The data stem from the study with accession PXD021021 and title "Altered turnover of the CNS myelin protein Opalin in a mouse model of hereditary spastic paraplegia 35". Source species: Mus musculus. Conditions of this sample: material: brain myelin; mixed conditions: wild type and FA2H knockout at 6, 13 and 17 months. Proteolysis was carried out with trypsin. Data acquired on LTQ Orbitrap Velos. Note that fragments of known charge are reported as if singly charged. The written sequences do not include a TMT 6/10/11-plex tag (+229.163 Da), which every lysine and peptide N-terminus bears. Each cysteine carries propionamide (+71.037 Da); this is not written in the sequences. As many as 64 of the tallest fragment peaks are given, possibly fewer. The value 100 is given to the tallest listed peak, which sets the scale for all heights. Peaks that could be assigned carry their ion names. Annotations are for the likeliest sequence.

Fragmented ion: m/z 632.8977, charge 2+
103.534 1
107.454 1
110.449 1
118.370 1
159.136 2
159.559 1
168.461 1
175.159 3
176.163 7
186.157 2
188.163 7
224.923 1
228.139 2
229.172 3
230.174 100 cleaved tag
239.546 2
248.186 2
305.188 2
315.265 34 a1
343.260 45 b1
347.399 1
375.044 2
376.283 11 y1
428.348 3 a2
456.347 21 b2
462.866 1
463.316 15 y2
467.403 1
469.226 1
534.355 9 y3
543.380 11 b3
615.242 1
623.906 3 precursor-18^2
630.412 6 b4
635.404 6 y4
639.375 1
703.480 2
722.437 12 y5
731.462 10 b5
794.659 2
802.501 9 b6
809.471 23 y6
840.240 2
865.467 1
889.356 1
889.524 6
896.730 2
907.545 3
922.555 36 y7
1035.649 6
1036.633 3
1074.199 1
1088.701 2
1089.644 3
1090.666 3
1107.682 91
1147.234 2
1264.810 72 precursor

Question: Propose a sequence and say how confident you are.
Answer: ILSSTASK, 99%

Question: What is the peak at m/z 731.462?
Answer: The identity of the m/z 731.462 peak is b5: the first 5 residues (ILSST), charge 1+.

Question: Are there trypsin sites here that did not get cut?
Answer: No missed cleavages.

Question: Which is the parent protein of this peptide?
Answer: Alpha-internexin (Ina, P46660), residues 431 to 438.